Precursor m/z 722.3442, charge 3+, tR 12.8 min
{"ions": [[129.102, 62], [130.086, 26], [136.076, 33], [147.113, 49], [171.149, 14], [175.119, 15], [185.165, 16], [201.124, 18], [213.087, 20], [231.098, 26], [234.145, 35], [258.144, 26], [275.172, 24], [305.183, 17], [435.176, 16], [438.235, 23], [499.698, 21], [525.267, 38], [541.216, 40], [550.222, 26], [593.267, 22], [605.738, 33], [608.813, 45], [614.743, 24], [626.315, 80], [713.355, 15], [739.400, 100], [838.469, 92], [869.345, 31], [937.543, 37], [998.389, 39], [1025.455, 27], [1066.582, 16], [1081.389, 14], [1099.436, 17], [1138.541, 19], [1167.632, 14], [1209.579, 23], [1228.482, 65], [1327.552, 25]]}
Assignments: 129.10 [y1-H2O] | 130.09 [y1-NH3] | 136.08 [Y immonium] | 147.11 [y1] | 213.09 [internal-ET-H2O] | 231.10 [internal-ET] | 258.14 [y2-NH3] | 275.17 [y2] | 435.18 [b7^2] | 438.24 [y3] | 499.70 [b8^2] | 525.27 [y4] | 541.22 [b9-H2O^2] | 550.22 [b9^2] | 593.27 [b5] | 605.74 [b10-H2O^2] | 614.74 [b10^2] | 626.32 [y5] | 713.36 [y12^2] | 739.40 [y6] | 838.47 [y7] | 869.35 [b7] | 937.54 [y8] | 998.39 [b8] | 1066.58 [y9] | 1099.44 [b9] | 1167.63 [y10] | 1228.48 [b10] | 1327.55 [b11]
Candidate peptides:
1) SGRYEM[Oxidation]EETEVVITSYQK: 0.99
Elemental formula: C92H145N23O35S
Error: +5.2 ppm
Explained intensity: 81%
Bonds covered: 13 of 17
Observed mass: 2164.011 Da

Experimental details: Recorded for this sample: strain: H9c2. Protease: trypsin. Fragmentation was done with HCD.